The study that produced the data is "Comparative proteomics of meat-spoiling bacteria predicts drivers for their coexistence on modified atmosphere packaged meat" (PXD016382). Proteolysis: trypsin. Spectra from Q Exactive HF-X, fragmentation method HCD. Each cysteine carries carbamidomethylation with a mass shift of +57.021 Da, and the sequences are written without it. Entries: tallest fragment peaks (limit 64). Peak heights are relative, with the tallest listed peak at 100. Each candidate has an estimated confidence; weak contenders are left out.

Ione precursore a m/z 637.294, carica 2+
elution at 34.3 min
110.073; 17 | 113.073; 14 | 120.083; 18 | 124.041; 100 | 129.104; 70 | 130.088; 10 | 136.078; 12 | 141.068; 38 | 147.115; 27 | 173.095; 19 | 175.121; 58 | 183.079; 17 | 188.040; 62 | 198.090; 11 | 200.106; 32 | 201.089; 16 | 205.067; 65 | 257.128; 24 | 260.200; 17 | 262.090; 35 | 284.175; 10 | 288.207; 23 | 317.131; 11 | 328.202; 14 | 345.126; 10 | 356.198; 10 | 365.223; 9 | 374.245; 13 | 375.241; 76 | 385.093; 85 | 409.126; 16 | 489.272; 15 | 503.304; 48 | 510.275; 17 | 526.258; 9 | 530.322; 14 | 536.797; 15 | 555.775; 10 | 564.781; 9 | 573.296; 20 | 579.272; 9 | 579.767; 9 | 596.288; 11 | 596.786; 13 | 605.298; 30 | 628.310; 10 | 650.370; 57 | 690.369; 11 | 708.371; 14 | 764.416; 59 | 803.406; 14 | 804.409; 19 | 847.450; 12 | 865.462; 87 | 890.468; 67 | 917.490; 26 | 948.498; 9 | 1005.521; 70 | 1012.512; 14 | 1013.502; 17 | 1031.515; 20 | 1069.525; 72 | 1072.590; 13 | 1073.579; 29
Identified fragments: 175.121 is y1 +R | 288.207 is y2 +I | 375.241 is y3 +S | 503.304 is y4 +Q | 650.370 is y5 +F | 764.416 is y6 +N | 865.462 is y7 +T | 1012.512 is y8 +M[Oxidation] | 1069.525 is y9 +G | 205.067 is b2 +GM[Oxidation] | 262.090 is b3 +G | 409.126 is b4 +M[Oxidation] | 847.450 is y7-H2O | 948.498 is y8-CH4SO | 1005.521 is y9-CH4SO | 526.258 is y9-H2O^2+ | 141.068 is b2-CH4SO | 198.090 is b3-CH4SO | 345.126 is b4-CH4SO | 605.298 is parent-CH4SO^2+ | 120.083 is imm F
Leading candidate: GM[Oxidation]GM[Oxidation]TNFQSIR [99%]
Modified residues: oxidation on M2 and oxidation on M4 | Molecular formula: C51H84N16O18S2 | Monoisotopic mass: 1272.5591 Da | Matched intensity: 46% | Bond coverage: 9 of 10 | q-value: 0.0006 | Taxon: Carnobacterium divergens | Measured neutral mass: 1272.573 Da